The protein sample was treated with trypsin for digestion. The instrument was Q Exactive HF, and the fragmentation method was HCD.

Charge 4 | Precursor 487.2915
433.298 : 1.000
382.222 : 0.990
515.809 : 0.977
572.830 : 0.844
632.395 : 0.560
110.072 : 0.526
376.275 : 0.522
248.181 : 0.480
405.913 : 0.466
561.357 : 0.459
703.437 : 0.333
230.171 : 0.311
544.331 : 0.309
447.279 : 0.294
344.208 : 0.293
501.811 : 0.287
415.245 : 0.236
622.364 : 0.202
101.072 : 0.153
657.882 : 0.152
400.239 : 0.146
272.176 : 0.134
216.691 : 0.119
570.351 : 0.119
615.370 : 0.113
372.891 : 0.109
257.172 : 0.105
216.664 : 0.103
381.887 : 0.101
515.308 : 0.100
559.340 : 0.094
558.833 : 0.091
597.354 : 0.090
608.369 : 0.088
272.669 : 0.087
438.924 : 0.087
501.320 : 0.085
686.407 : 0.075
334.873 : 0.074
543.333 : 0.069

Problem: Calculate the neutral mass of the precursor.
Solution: 1945.137 Da, obtained as 4 × (m/z − 1.00728).

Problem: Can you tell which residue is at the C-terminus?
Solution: Lysine (K)

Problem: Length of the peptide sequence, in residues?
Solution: 10 residues.

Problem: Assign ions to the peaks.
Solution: y1 at 376.275; y2^2 at 257.172; y3 at 570.351; y5^2 at 544.331; b1 at 344.208; imm H at 110.072; cleaved tag at 230.171

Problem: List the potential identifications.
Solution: (+229.16)-NM(+15.99)RVLK(+229.16)C(+57.02)GHK(+229.16)
ID confidence: firm

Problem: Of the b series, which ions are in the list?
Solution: b1.

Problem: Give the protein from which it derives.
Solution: E3 ubiquitin-protein ligase TTC3 (Ttc3, D3ZSP7), residues 1963 to 1972.